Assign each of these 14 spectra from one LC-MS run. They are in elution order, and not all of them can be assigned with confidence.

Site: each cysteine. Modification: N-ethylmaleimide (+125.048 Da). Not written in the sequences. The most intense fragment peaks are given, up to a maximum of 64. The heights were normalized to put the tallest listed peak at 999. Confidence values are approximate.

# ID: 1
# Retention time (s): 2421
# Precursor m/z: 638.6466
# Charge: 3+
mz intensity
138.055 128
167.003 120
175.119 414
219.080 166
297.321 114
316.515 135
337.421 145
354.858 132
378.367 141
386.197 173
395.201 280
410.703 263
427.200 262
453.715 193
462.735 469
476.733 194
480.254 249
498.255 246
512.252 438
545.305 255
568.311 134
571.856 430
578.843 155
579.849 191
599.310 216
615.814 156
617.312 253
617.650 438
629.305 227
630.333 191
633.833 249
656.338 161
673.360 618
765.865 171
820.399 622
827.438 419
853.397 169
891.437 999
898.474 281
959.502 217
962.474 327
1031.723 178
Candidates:
- KKGM(diox)SASMVAAM(ox)QEQLR | long shot
- KKGMSASM(diox)VAAM(ox)QEQLR | long shot
The fragments leave the site open.
Explained peaks for the leading candidate: 175.119 [y1], 219.080 [int(SM)], 410.703 [y6(2+)], 427.200 [b8(2+)], 476.733 [b9(2+)], 512.252 [b10(2+)], 545.305 [y4], 617.312 [b6-H2O], 656.338 [y5-NH3], 673.360 [y5], 820.399 [y6], 827.438 [y7-CH4SO], 853.397 [b8], 891.437 [y7], 898.474 [y8-CH4SO], 962.474 [y8]

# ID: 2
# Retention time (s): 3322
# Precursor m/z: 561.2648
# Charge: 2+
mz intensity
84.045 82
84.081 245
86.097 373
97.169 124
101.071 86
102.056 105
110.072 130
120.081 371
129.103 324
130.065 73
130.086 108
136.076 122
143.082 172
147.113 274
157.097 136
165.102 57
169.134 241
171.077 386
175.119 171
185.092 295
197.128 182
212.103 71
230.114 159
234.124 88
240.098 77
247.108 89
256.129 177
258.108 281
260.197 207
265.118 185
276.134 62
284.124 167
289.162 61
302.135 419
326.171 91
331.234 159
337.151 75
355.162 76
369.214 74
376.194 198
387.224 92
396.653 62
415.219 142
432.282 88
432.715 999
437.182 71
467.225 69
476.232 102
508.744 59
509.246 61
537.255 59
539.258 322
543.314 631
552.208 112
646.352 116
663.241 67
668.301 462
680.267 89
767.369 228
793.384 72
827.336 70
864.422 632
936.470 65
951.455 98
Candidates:
- (+26)-SGSPVEYSGGR | likely
Explained peaks: 84.045 [Imm-E-H2O], 102.056 [Imm-E], 136.076 [Imm-Y], 143.082 [a2], 157.097 [int(SP-CO)], 169.134 [int(PV-CO)], 171.077 [b2], 175.119 [y1], 185.092 [int(SP)], 197.128 [int(PV)], 230.114 [a3], 240.098 [b3-H2O], 258.108 [b3], 289.162 [y3], 326.171 [int(PVE)], 337.151 [b4-H2O], 355.162 [b4], 376.194 [y4], 432.715 [y8(2+)], 467.225 [y9-H2O(2+)], 476.232 [y9(2+)], 539.258 [y5], 668.301 [y6], 767.369 [y7], 864.422 [y8], 951.455 [y9]

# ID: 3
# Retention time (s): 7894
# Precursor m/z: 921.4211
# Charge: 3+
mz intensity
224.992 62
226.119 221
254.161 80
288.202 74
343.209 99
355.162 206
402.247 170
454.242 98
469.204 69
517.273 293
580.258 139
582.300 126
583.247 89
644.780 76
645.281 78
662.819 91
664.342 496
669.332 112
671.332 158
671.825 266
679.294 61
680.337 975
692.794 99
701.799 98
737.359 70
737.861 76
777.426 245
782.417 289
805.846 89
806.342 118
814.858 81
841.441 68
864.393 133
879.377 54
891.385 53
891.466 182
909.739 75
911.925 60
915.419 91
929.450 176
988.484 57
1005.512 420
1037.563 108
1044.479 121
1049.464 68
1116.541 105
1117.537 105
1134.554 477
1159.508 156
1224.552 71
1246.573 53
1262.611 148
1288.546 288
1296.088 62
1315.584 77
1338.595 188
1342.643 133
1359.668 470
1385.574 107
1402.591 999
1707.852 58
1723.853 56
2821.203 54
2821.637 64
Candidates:
- RPAEQSIM(ox)DDENPQENNLFDNIR selected as M+1 | near certain
Chemical formula: C113H177N35O44S; Matched intensity: 87%; Cleavages seen: 19 of 22; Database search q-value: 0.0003
Explained peaks: 226.119 [int(PQ)], 254.161 [b2], 288.202 [y2], 355.162 [int(PQE)], 402.247 [y3], 454.242 [b4], 469.204 [int(ENPQ)], 517.273 [y4], 580.258 [b10(2+)], 582.300 [b5], 583.247 [int(PQENN)], 644.780 [b11(2+)], 645.281 [b11(2+) isotope], 664.342 [y5], 669.332 [b6], 671.332 [y11-H2O(2+)], 671.825 [y11-NH3(2+)], 680.337 [y11(2+)], 692.794 [b12-H2O(2+)], 701.799 [b12(2+)], 737.359 [y12(2+)], 737.861 [y12(2+) isotope], 777.426 [y6], 782.417 [b7], 805.846 [b14-NH3(2+)], 806.342 [b14-NH3(2+) isotope], 891.466 [y7], 915.419 [parent-NH3(3+)], 929.450 [b8], 988.484 [y8-NH3], 1005.512 [y8], 1044.479 [b9], 1049.464 [b18(2+)], 1116.541 [y9-H2O], 1117.537 [y9-NH3], 1134.554 [y9], 1159.508 [b10], 1224.552 [b11-CH4SO], 1262.611 [y10], 1288.546 [b11], 1338.595 [b12-CH4SO], 1342.643 [y11-NH3], 1359.668 [y11], 1385.574 [b12-NH3], 1402.591 [b12]

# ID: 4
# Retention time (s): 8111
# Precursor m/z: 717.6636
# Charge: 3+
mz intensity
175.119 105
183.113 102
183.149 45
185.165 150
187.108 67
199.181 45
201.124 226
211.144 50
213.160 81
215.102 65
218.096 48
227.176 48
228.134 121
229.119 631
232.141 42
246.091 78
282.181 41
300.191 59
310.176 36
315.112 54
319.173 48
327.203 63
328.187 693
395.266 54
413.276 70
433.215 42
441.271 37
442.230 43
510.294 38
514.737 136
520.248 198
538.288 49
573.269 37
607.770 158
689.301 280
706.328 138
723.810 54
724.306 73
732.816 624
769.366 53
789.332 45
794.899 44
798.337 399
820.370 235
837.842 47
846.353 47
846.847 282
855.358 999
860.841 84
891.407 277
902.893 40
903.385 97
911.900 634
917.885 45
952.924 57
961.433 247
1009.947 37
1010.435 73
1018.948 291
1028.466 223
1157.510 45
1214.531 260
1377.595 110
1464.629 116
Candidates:
- IDVINMSYGEHANWSNSGR selected as M+1 | near certain
Chemical formula: C91H136N28O31S; Matched intensity: 91%; Cleavages seen: 18 of 18; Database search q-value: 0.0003
Explained peaks: 175.119 [y1], 185.165 [int(VI-CO)], 187.108 [int(DV-CO)], 201.124 [a2], 213.160 [int(VI)], 215.102 [int(DV)], 218.096 [int(NM-CO)], 228.134 [int(IN)], 229.119 [b2], 232.141 [y2], 246.091 [int(NM)], 300.191 [a3], 310.176 [b3-H2O], 319.173 [y3], 327.203 [int(VIN)], 328.187 [b3], 413.276 [a4], 433.215 [y4], 441.271 [b4], 442.230 [int(DVIN)], 514.737 [y9(2+)], 520.248 [y5], 538.288 [b5-NH3], 607.770 [y11(2+)], 689.301 [y12(2+)], 706.328 [y6], 723.810 [y13-H2O(2+)], 724.306 [y13-NH3(2+)], 732.816 [y13(2+)], 789.332 [y14-H2O(2+)], 798.337 [y14(2+)], 820.370 [y7], 846.353 [y15-H2O(2+)], 846.847 [y15-NH3(2+)], 855.358 [y15(2+)], 891.407 [y8], 902.893 [y16-H2O(2+)], 903.385 [y16-NH3(2+)], 911.900 [y16(2+)], 952.924 [y17-NH3(2+)], 961.433 [y17(2+)], 1009.947 [y18-H2O(2+)], 1018.948 [y18(2+)], 1028.466 [y9], 1157.510 [y10], 1214.531 [y11], 1377.595 [y12], 1464.629 [y13]

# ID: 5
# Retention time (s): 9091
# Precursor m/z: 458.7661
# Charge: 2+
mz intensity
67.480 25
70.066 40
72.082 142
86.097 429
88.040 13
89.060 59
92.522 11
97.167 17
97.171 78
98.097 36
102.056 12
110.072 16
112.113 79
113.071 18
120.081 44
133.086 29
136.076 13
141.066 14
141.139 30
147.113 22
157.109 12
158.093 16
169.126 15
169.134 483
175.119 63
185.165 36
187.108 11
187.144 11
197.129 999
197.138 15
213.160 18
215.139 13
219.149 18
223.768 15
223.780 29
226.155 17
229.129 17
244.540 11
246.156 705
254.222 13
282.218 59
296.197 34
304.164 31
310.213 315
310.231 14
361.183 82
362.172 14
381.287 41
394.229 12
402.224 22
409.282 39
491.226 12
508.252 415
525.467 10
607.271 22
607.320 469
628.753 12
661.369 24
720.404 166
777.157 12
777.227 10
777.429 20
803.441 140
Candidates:
- (+26)-LGLVFDAR | toss-up
Explained peaks: 72.082 [Imm-V], 86.097 [Imm-L/I], 88.040 [Imm-D], 112.113 [a1], 120.081 [Imm-F], 157.109 [y1-H2O], 158.093 [y1-NH3], 169.134 [a2], 175.119 [y1], 185.165 [int(LV-CO)], 197.129 [b2], 213.160 [int(LV)], 229.129 [y2-NH3], 246.156 [y2], 282.218 [a3], 304.164 [y5(2+)], 310.213 [b3], 361.183 [y3], 362.172 [int(VFD)], 381.287 [a4], 409.282 [b4], 491.226 [y4-NH3], 508.252 [y4], 607.320 [y5], 720.404 [y6], 777.429 [y7]

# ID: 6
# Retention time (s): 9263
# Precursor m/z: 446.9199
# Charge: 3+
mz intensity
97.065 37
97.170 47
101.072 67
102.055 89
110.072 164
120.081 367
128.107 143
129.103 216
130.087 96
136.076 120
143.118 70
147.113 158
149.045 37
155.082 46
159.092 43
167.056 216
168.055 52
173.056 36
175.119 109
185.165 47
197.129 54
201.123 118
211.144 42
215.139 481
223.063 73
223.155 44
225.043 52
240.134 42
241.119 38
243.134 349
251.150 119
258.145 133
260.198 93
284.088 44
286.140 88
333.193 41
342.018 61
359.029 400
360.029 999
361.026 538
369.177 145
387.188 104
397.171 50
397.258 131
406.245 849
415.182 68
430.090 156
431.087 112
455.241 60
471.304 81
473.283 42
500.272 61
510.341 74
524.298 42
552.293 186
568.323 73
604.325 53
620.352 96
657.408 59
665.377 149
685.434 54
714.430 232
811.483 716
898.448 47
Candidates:
- LEN(deam)GLPGFIHIK | very likely
Chemical formula: C63H99N15O17; Matched intensity: 53%; Cleavages seen: 9 of 11
Explained peaks: 102.055 [Imm-E], 110.072 [Imm-H], 120.081 [Imm-F], 129.103 [y1-H2O], 130.087 [y1-NH3], 147.113 [y1], 155.082 [int(PG)], 173.056 [int(N(deam)G)], 211.144 [int(LP)], 215.139 [a2], 223.155 [int(IH-CO)], 243.134 [b2], 251.150 [int(IH)], 260.198 [y2], 286.140 [int(N(deam)GL)], 387.188 [a4], 397.171 [b4-H2O], 397.258 [y3], 406.245 [y7(2+)], 415.182 [b4], 455.241 [int(GFIH)], 510.341 [y4], 552.293 [int(PGFIH)], 604.325 [y11-H2O(2+)], 657.408 [y5], 665.377 [int(PGFIHI)], 714.430 [y6], 811.483 [y7]

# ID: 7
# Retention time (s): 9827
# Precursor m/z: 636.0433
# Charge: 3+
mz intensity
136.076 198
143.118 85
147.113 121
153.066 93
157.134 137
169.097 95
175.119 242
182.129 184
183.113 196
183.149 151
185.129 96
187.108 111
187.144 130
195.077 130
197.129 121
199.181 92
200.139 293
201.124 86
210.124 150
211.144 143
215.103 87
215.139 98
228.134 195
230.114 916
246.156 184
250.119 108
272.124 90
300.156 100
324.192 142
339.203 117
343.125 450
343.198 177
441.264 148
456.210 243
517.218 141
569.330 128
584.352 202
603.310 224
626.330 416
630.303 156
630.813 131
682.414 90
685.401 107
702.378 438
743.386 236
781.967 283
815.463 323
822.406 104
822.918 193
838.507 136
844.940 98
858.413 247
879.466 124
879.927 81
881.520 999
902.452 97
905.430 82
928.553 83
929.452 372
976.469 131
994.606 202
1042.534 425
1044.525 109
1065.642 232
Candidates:
- TQLPTLSVALPVTPSKPR selected as M+1 | very likely
Chemical formula: C86H149N23O25; Matched intensity: 31%; Cleavages seen: 8 of 17; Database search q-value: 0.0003
Explained peaks: 175.119 [y1], 230.114 [b2], 339.203 [int(QLP)], 343.198 [b3], 441.264 [y8(2+)], 569.330 [int(PTLSVA)], 584.352 [y5], 685.401 [y6], 781.967 [y15(2+)], 838.507 [y16(2+)], 881.520 [y8], 994.606 [y9], 1065.642 [y10]

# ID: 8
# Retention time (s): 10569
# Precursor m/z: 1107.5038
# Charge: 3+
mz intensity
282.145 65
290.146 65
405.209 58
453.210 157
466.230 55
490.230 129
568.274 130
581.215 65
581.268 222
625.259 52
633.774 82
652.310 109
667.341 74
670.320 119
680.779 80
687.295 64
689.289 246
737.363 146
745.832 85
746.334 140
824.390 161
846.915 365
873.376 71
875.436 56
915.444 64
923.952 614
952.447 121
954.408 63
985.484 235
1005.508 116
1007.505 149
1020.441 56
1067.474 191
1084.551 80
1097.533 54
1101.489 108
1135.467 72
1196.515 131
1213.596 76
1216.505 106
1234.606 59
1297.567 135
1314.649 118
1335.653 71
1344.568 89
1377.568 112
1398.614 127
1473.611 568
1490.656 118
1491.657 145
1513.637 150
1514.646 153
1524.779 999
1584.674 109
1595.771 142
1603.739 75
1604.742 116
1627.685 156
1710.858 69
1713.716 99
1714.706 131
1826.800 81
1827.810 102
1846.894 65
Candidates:
- CTNHPYLFDGAEPGPPYTTDTHLVYNSGK selected as M+1 | near certain
Chemical formula: C149H211N37O48S; Matched intensity: 31%; Cleavages seen: 13 of 28; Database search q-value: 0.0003
Explained peaks: 405.209 [y4], 568.274 [y5], 581.215 [b4], 667.341 [y6], 846.915 [y15(2+)], 915.444 [y17-NH3(2+)], 923.952 [y17(2+)], 954.408 [b7], 1101.489 [b8], 1216.505 [b9], 1234.606 [y11], 1335.653 [y12], 1344.568 [b11], 1473.611 [b12], 1595.771 [y14], 1627.685 [b14], 1846.894 [y17]

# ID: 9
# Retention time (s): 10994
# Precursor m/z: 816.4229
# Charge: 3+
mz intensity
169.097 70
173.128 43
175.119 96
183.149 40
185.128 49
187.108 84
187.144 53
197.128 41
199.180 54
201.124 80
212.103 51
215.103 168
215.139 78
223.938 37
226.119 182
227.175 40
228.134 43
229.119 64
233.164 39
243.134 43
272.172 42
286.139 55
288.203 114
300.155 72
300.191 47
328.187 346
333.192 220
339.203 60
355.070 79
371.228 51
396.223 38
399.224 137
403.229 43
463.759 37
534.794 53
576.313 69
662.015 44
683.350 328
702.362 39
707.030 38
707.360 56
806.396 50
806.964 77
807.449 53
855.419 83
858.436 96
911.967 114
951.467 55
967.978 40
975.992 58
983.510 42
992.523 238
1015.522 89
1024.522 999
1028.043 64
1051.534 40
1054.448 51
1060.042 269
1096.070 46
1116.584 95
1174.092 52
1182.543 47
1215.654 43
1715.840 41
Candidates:
- VDIAPQITEALLKEM(ox)SDKDWK selected as M+1 | near certain
Chemical formula: C108H176N26O36S; Matched intensity: 70%; Cleavages seen: 11 of 20; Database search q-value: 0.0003
Explained peaks: 169.097 [int(AP)], 185.128 [int(IA)], 187.108 [a2], 187.144 [int(IT-CO)], 197.128 [int(IT-H2O)], 199.180 [int(LL-CO)], 201.124 [int(DI-CO)], 215.103 [b2], 215.139 [int(IT)], 226.119 [int(PQ)], 227.175 [int(LL)], 229.119 [int(DI)], 300.155 [int(DIA)], 300.191 [a3], 328.187 [b3], 333.192 [y2], 339.203 [int(PQI)], 371.228 [a4], 399.224 [b4], 576.313 [y4], 707.030 [y18(3+)], 707.360 [y18(3+) isotope], 855.419 [y14(2+)], 911.967 [y15(2+)], 975.992 [y16(2+)], 992.523 [y17-CH4SO(2+)], 1015.522 [y17-H2O(2+)], 1024.522 [y17(2+)], 1028.043 [y18-CH4SO(2+)], 1051.534 [y18-NH3(2+)], 1054.448 [y8], 1060.042 [y18(2+)], 1116.584 [y19(2+)], 1174.092 [y20(2+)], 1182.543 [y9]

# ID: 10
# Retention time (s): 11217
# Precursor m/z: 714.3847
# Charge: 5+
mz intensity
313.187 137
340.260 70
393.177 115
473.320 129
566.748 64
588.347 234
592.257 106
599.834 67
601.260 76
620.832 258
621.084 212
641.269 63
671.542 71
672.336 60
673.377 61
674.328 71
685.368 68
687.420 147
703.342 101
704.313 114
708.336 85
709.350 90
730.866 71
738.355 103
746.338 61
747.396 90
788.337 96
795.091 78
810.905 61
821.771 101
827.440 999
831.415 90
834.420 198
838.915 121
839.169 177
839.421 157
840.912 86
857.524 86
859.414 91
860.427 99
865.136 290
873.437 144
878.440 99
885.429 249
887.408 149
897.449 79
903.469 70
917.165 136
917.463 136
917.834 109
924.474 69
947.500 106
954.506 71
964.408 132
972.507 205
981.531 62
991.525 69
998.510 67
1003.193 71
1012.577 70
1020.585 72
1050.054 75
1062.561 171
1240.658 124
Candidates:
- ILIAM(ox)EEGVIPGNLHYNKPNPDLYGLVDGRLK selected as M+3 | very likely
Chemical formula: C161H258N42O47S; Matched intensity: 39%; Cleavages seen: 15 of 31; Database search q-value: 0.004
Explained peaks: 340.260 [b3], 473.320 [y4], 588.347 [y5], 673.377 [y12(2+)], 687.420 [y6], 795.091 [y21(3+)], 827.440 [y22(3+)], 857.524 [y8], 865.136 [y23(3+)], 873.437 [b8], 903.469 [b24(3+)], 917.165 [y25(3+)], 954.506 [b9-H2O], 972.507 [b9], 981.531 [y17(2+)], 1003.193 [y27(3+)], 1020.585 [y9], 1050.054 [y18(2+)], 1240.658 [y22(2+)]

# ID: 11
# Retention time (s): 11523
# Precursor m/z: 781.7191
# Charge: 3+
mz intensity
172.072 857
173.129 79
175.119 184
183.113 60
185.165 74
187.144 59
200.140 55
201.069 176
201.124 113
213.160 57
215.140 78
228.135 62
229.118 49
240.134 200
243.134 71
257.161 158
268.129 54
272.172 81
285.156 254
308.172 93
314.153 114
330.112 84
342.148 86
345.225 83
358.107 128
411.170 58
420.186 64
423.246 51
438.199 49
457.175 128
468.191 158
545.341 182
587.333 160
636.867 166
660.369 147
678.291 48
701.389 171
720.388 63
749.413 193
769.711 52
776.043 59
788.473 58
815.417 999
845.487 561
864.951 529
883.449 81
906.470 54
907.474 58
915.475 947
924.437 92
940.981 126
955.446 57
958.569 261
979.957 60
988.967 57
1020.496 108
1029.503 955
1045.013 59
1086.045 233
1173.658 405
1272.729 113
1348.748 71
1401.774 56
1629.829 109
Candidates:
- GNLCTVCEVSQIGKDSIGLR selected as M+1 | near certain
Chemical formula: C98H164N28O34S2; Matched intensity: 79%; Cleavages seen: 14 of 19; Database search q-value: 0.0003
Explained peaks: 172.072 [b2], 173.129 [int(TV-CO)], 175.119 [y1], 183.113 [int(TV-H2O)], 200.140 [int(NL-CO)], 201.124 [int(TV)], 228.135 [int(NL)], 229.118 [int(EV)], 257.161 [a3], 268.129 [b3-NH3], 285.156 [b3], 314.153 [int(LC-CO)], 330.112 [int(CT)], 342.148 [int(LC)], 345.225 [y3], 358.107 [int(CE)], 423.246 [y8(2+)], 457.175 [int(VCE)], 545.341 [y5], 587.333 [y11(2+)], 636.867 [y12(2+)], 660.369 [y6], 701.389 [y13(2+)], 815.417 [y14(2+)], 845.487 [y8], 864.951 [y15(2+)], 906.470 [y16-H2O(2+)], 915.475 [y16(2+)], 958.569 [y9], 1020.496 [y17-H2O(2+)], 1029.503 [y17(2+)], 1086.045 [y18(2+)], 1173.658 [y11], 1272.729 [y12], 1401.774 [y13], 1629.829 [y14]

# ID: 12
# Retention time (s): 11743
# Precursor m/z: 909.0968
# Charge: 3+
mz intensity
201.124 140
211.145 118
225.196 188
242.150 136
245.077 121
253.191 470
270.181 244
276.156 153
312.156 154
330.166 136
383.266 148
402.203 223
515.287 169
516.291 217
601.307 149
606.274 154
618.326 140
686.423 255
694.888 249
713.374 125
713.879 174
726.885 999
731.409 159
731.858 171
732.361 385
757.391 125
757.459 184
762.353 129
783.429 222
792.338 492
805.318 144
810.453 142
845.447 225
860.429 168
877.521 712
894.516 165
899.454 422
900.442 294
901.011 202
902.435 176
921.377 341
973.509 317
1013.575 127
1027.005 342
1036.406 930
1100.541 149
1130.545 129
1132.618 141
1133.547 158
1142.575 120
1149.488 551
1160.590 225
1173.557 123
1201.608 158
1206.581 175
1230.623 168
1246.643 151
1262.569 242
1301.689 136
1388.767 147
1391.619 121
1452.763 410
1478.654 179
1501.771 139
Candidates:
- FNKVEISDEALSELLDEGENSEEK selected as M+1 | near certain
Chemical formula: C115H182N28O48; Matched intensity: 31%; Cleavages seen: 12 of 23; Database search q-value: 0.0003
Explained peaks: 276.156 [y2], 312.156 [int(EIS-H2O)], 330.166 [int(EIS)], 606.274 [y5], 618.326 [b5], 731.409 [b6], 731.858 [b13(2+)], 732.361 [b13(2+) isotope], 792.338 [y7], 921.377 [y8], 1036.406 [y9], 1133.547 [b10], 1149.488 [y10], 1246.643 [b11], 1262.569 [y11], 1391.619 [y12], 1478.654 [y13]

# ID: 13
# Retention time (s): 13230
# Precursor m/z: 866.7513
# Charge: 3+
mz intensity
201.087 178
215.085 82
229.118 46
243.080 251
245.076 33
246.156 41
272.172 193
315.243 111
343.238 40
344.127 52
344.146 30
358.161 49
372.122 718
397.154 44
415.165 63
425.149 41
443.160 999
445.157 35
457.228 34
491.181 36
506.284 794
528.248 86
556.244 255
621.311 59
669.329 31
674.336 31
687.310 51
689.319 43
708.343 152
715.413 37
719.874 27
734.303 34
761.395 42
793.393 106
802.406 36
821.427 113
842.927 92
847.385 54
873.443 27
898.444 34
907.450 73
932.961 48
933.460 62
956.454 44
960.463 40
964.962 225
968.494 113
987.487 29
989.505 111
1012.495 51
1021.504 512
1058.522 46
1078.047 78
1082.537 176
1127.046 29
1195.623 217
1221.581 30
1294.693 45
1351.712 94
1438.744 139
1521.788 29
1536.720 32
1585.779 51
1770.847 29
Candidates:
- QMEAILDEVMSGVLNFLSDPHPR | very likely
Chemical formula: C113H180N30O36S2; Matched intensity: 63%; Cleavages seen: 11 of 22; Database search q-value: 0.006
Explained peaks: 201.087 [int(EA)], 229.118 [int(LD)], 243.080 [b2-NH3], 245.076 [int(DE)], 272.172 [y2], 344.146 [int(DEV)], 358.161 [int(LDE)], 372.122 [b3-NH3], 443.160 [b4-NH3], 457.228 [int(LDEV)], 506.284 [y4], 556.244 [b5-NH3], 621.311 [y5], 669.329 [b6-NH3], 708.343 [y6], 719.874 [y13(2+)], 821.427 [y7], 968.494 [y8], 1082.537 [y9], 1195.623 [y10], 1294.693 [y11], 1351.712 [y12], 1438.744 [y13]

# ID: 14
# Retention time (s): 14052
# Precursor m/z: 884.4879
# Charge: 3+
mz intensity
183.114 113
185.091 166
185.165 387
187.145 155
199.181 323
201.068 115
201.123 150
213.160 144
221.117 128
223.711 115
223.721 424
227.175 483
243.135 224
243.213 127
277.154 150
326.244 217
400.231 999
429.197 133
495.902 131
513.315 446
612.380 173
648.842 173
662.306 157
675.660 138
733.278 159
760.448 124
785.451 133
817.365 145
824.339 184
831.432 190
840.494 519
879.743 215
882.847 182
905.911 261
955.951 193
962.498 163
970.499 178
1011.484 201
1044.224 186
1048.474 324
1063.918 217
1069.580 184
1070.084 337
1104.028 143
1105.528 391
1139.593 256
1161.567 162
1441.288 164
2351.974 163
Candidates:
- QRIEEIVADLEAQTTIEVVIPQR selected as M+1 | very likely
Chemical formula: C115H196N32O39; Matched intensity: 28%; Cleavages seen: 6 of 22; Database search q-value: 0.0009
Explained peaks: 400.231 [y3], 429.197 [int(ADLE)], 513.315 [y4], 612.380 [y5], 648.842 [b11(2+)], 840.494 [y7], 970.499 [b17(2+)], 1069.580 [b19(2+)], 1070.084 [b19(2+) isotope]

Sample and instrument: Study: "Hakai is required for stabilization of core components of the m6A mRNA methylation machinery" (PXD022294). The analysed material came from Drosophila melanogaster. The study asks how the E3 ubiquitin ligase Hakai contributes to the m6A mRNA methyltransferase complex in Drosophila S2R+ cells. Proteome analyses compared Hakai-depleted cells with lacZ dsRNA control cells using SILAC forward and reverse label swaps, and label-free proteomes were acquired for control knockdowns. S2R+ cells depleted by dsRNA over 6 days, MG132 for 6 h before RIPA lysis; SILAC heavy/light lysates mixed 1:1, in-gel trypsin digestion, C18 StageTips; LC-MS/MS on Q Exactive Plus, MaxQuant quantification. Cleavage enzyme: trypsin. Setup: Q Exactive Plus, HCD.